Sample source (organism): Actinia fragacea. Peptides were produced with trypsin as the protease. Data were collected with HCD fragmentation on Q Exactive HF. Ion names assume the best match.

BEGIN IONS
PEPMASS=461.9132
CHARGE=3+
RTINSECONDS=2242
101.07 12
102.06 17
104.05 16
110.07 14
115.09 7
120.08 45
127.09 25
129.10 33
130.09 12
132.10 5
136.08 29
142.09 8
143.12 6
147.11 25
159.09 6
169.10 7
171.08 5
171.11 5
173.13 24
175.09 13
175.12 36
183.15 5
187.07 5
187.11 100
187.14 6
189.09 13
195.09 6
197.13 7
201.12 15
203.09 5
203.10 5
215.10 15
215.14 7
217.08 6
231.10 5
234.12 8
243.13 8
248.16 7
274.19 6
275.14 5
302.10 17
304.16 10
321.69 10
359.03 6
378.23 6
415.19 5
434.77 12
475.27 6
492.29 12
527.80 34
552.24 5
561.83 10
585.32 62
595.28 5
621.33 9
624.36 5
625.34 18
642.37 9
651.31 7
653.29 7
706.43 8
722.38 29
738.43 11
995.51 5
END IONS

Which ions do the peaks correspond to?
175.12: y1, 642.37: y5, 321.69: y5++, 378.23: y6++, 434.77: y7++, 527.80: y9++, 585.32: y10++, 215.10: b2, 624.36: y5-H2O, 625.34: y5-NH3, 738.43: y6-NH3, 187.11: a2, 302.10: int(DGE), 102.06: immonium E

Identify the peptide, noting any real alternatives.
DVDGEILPVRDR
Probability: 99%
Next best: -

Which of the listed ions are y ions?
y1, y5, y6, y7, y9 and y10.